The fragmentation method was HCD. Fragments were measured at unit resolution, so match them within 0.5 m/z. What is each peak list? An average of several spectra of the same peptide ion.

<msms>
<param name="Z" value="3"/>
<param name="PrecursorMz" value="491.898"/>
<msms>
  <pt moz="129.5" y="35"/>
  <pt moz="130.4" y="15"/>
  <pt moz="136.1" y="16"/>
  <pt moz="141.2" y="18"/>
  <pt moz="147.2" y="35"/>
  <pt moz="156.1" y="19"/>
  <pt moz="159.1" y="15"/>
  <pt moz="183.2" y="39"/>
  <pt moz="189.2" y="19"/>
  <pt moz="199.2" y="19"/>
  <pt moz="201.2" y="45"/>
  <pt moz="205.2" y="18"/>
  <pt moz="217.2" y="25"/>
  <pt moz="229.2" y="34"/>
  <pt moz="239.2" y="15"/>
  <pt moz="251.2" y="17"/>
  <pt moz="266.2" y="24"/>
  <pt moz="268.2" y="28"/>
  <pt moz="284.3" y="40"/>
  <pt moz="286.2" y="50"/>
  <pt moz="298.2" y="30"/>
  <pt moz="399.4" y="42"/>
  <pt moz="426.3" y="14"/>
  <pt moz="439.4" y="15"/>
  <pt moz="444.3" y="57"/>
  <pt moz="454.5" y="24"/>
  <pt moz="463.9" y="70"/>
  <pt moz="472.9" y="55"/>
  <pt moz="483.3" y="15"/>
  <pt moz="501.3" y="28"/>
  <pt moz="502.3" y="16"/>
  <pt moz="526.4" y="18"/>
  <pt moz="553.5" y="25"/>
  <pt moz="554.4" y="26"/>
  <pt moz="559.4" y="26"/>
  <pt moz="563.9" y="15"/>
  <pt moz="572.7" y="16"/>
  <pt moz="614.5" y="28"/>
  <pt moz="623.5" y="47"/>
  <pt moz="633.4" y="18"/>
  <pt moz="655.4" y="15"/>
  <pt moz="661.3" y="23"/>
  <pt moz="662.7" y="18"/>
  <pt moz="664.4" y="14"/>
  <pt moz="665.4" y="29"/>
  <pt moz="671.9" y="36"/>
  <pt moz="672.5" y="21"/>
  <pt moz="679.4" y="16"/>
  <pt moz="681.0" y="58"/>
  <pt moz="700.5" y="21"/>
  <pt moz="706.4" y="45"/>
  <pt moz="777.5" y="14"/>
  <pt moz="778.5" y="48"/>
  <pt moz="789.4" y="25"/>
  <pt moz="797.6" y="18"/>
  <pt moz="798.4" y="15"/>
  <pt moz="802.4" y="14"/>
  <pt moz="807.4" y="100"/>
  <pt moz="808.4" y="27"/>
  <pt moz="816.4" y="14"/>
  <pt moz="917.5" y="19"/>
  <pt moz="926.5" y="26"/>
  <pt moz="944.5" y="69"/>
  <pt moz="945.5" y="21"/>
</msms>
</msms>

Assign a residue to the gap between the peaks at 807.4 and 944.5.
The interval measures 137.1 and matches histidine (H), residue mass 137.1.

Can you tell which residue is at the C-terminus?
Lysine (K).

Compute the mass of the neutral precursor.
The m/z less the proton mass (1.00728), all multiplied by 3, is 1472.672 Da.

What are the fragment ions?
y1: 147.2
y2: 284.3
y3: 444.3
y4: 559.4
y5: 706.4
y6: 807.4
y7: 944.5
y7++: 472.9
y10++: 623.5
y11++: 681.0
b2: 229.2
b11++: 664.4
y2-H2O: 266.2
y3-H2O: 426.3
b11-H2O++: 655.4
a2: 201.2
y6 isotope: 808.4
y7 isotope: 945.5

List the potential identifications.
IDTSLHTFDC(+57.02)HK (99%)

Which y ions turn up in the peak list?
y1, y2, y3, y4, y5, y6, y7, y10 and y11.

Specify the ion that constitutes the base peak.
m/z 807.4 = y6; the last 6 residues (TFDCHK), charge 1+.

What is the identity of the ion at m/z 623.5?
m/z 623.5 is assigned as y10++, that is, the last 10 residues (TSLHTFDCHK), charge 2+.